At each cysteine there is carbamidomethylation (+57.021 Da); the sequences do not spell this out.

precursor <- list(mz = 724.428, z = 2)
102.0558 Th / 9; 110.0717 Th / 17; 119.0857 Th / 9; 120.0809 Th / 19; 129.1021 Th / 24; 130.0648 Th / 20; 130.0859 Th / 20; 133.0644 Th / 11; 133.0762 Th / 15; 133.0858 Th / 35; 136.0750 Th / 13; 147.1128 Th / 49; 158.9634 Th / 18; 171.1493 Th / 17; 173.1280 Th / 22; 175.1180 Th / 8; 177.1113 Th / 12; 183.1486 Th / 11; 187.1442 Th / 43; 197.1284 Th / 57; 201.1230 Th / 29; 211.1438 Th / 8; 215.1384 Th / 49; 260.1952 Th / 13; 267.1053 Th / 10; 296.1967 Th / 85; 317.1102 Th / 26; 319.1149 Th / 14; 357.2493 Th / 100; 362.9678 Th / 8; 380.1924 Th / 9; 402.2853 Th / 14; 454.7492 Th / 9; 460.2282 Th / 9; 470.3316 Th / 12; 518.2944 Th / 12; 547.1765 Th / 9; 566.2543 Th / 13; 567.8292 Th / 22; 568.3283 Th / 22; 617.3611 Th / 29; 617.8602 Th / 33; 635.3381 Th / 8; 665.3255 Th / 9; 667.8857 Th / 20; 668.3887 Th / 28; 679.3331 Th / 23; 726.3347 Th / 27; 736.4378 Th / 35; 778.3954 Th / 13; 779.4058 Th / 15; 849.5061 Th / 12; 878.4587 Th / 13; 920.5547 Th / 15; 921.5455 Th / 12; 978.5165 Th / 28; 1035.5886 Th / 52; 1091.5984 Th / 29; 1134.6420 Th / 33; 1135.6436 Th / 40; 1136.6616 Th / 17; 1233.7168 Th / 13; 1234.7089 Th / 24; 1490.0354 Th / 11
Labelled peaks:
357.2493 y3+
296.1967 b3-H2O+
197.1284 b2-H2O+
1035.5886 y9+
215.1384 b2+
147.1128 y1+
187.1442 a2+
1135.6436 y10+ isotope
736.4378 y6+
617.8602 y11++ isotope
1134.6420 y10+
201.1230 internal TV
1091.5984 b10+
617.3611 y11++
668.3887 y12++ isotope
978.5165 b9+
129.1021 y1-H2O+
173.1280 internal TV-CO
568.3283 y10++ isotope
567.8292 y10++
130.0859 y1-NH3+
667.8857 y12++
110.0717 H immonium
920.5547 y8+
1233.7168 y11+
260.1952 y2+
470.3316 y4+
849.5061 y7+
518.2944 y9++
183.1486 internal IP-CO
380.1924 internal LHE
102.0558 E immonium
211.1438 internal IP
Best candidate: ITVVDALHEIPLK, confident
Formula: C67H114N16O19
Calculated monoisotopic mass: 1446.8446 Da
Share of listed intensity explained: 68%
Backbone bonds with an ion: 11 of 12
Protein: Insulin-like growth factor-binding protein 7 (Igfbp7, Q61581)
Location: 262-274
Protein's organism: Mus musculus
Stretches of unproven order: H8-E9

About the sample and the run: Species of origin: Mus musculus. Mice with colitis induced by dextran sodium sulfate were compared with control mice to test how peripheral intestinal inflammation changes cerebrospinal fluid protein composition. Label-free proteomics was run on single-animal CSF samples. Recorded for this sample: material: cerebrospinal fluid; extract: ENRICH-iST bead enrichment. Peptides were produced with trypsin as the protease. These spectra were measured on Q Exactive.